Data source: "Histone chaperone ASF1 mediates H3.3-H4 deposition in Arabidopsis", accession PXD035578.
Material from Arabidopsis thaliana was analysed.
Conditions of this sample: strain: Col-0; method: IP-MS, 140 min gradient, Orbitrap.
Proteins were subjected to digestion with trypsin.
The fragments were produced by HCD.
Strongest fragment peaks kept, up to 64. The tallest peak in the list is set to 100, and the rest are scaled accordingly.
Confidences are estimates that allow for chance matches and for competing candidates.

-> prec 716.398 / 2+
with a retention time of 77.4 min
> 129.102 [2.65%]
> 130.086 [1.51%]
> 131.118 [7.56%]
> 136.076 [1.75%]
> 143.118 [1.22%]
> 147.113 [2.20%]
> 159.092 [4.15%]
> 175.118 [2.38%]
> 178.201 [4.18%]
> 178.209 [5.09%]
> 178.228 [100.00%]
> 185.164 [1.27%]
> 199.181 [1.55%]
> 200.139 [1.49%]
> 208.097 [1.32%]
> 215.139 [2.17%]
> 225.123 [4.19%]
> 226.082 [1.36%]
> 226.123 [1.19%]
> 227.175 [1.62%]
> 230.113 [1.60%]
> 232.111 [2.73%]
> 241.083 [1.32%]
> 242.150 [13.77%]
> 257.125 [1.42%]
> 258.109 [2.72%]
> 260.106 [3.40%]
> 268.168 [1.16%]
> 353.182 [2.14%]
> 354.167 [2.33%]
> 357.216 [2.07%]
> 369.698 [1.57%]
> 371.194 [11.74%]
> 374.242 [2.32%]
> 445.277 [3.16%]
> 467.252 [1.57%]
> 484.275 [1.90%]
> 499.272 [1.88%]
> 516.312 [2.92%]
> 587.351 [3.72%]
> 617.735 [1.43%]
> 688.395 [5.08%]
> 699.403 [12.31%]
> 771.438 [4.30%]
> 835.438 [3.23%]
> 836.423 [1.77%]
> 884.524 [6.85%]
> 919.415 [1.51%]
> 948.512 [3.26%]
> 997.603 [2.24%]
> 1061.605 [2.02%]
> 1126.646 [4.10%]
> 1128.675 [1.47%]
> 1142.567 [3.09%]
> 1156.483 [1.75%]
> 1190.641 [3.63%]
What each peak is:
y1: 147.113
y3: 374.242
y4: 445.277
y5: 516.312
y6: 587.351
y7: 688.395
y8: 835.438
y9: 948.512
y10: 1061.605
y11: 1190.641
b2: 242.150
b3: 371.194
b4: 484.275
y1-H2O: 129.102
y1-NH3: 130.086
y3-NH3: 357.216
y8-CH4SO: 771.438
y9-CH4SO: 884.524
y10-CH4SO: 997.603
y11-CH4SO: 1126.646
b2-NH3: 225.123
b3-H2O: 353.182
b3-NH3: 354.167
b4-NH3: 467.252
AAN internal: 257.125
Best match: LQEILM[Oxidation]TAAANIK
Reliability: very strong, 99%
Theoretical neutral mass: 1430.7803 Da
Matched intensity: 35%
Residues whose order the peaks leave open: L1-Q2, N11-I12